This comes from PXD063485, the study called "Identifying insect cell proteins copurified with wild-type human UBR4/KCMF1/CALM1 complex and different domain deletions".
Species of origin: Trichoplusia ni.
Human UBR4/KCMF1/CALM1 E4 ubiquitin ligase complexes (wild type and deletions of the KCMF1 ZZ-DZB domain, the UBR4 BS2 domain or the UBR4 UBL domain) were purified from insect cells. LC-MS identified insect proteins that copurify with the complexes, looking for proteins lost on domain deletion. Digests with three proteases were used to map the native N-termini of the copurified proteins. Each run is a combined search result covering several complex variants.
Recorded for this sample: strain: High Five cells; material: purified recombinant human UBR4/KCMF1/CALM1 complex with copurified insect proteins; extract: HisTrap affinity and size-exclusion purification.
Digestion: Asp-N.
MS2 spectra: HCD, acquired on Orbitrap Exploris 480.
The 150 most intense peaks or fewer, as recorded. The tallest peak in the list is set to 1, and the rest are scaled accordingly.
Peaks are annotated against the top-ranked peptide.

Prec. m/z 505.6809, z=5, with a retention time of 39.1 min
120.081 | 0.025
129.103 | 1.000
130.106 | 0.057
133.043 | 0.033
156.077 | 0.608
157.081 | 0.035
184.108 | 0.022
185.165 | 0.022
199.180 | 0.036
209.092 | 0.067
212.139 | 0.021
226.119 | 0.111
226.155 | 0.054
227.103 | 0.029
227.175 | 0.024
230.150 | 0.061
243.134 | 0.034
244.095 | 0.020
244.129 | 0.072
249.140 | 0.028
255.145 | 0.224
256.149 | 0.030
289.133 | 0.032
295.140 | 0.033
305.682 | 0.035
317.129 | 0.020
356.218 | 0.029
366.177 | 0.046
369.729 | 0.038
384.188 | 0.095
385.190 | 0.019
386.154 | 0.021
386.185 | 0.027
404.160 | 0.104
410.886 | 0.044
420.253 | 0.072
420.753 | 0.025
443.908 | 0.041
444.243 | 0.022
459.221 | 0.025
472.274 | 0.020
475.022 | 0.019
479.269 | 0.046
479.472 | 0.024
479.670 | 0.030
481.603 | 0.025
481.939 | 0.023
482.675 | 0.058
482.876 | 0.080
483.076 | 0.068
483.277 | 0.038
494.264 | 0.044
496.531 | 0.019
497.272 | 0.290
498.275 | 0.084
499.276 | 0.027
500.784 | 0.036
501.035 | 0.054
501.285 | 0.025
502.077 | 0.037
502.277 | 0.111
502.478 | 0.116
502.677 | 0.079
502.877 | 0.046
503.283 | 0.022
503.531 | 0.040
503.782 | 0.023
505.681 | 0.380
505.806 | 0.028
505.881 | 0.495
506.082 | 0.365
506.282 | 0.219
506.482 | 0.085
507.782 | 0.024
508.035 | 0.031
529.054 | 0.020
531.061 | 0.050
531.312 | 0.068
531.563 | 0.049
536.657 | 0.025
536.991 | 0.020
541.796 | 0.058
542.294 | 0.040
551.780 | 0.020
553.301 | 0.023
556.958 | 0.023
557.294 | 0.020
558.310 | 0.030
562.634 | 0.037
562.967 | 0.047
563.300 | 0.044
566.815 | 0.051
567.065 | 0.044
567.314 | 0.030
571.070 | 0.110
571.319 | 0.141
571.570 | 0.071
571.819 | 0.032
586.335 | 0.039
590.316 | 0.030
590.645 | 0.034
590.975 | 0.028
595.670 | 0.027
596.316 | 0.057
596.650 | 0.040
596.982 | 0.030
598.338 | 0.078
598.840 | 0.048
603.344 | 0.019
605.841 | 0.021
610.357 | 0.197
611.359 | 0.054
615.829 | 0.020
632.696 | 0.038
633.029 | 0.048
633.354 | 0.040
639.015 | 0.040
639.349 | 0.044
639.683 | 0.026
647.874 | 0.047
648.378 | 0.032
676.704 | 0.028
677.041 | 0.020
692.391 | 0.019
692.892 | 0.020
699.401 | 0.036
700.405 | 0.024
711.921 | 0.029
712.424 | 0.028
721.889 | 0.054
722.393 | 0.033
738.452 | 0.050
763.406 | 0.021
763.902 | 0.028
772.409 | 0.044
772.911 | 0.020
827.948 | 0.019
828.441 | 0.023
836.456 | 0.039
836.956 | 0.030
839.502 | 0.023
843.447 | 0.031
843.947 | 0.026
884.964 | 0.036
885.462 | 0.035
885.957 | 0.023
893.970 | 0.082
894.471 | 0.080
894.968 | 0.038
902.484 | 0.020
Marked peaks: 156.077 y1+ +H, 255.145 y2+ +V, 384.188 y3+ +E, 497.272 y4+ +L, 249.140 y4++, 610.357 y5+ +I, 305.682 y5++, 738.452 y6+ +K, 369.729 y6++, 839.502 y7+ +T, 420.253 y7++, 541.796 y9++ +NE, 598.338 y10++ +L, 647.874 y11++ +V, 711.921 y12++ +K, 536.657 y14+++ +GK, 632.696 y16+++ +C[Carbamidomethyl]K, 482.675 y20^5, 244.129 b2+ +DK, 404.160 b3+ +C[Carbamidomethyl], 459.221 b7++, 551.780 b9++ +GK, 615.829 b10++ +K, 410.886 b10+++, 443.908 b11+++ +V, 481.603 b12+++ +L, 843.447 b14++ +NE, 562.634 b14+++, 893.970 b15++ +T, 596.316 b15+++, 639.015 b16+++ +K, 676.704 b17+++ +I, 366.177 y3-H2O+, 226.119 b2-H2O+, 227.103 b2-NH3+, 386.154 b3-H2O+, 884.964 b15-H2O++, 502.077 parent-H2O^5, 502.277 parent-NH3^5, 505.681 parent^5, 199.180 int IL-CO, 212.139 int TK-H2O, 226.155 int PK, 227.175 int IL, 230.150 int TK, 243.134 int LE, 244.095 int NE, 289.133 int KC[Carbamidomethyl], 356.218 int ILE, 386.185 int KC[Carbamidomethyl]P, 472.274 int ETKI, 699.401 int PKC[Carbamidomethyl]KGK, 133.043 immonium C(cam), 157.081 y1+ isotope, 256.149 y2+ isotope, 385.190 y3+ isotope, 420.753 y7++ isotope, 444.243 b11+++ isotope, 481.939 b12+++ isotope, 482.876 y20^5 isotope, 483.076 y20^5 2nd isotope, 483.277 y20^5 3rd isotope, 498.275 y4+ isotope, 499.276 y4+ 2nd isotope, 502.478 parent-NH3^5 isotope, 502.677 parent-NH3^5 2nd isotope, 502.877 parent-NH3^5 3rd isotope, 505.881 parent^5 isotope, 506.082 parent^5 2nd isotope, 506.282 parent^5 3rd isotope, 536.991 y14+++ isotope, 542.294 y9++ isotope, 562.967 b14+++ isotope, 563.300 b14+++ 2nd isotope, 596.650 b15+++ isotope, 596.982 b15+++ 2nd isotope, 598.840 y10++ isotope, 611.359 y5+ isotope, 633.029 y16+++ isotope, 639.349 b16+++ isotope, 639.683 b16+++ 2nd isotope, 648.378 y11++ isotope, 677.041 b17+++ isotope, 700.405 int PKC[Carbamidomethyl]KGK isotope, 712.424 y12++ isotope, 843.947 b14++ isotope, 885.462 b15-H2O++ isotope, 885.957 b15-H2O++ 2nd isotope, 894.471 b15++ isotope, 894.968 b15++ 2nd isotope
Candidate sequences:
1. DKC[Carbamidomethyl]PKC[Carbamidomethyl]KGKKVLNETKILEVH [99%]
Modified residues: carbamidomethylation on C3 and carbamidomethylation on C6 | Elemental formula: C109H190N32O32S2 | Calculated mass: 2523.3665 Da | Precursor mass error: +0.6 ppm | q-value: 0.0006 | Protein: DnaJ homolog subfamily A member 2-like (LOC113501015, A0A7E5WAV9) | Location: 194-214 | Measured neutral mass: 2523.368 Da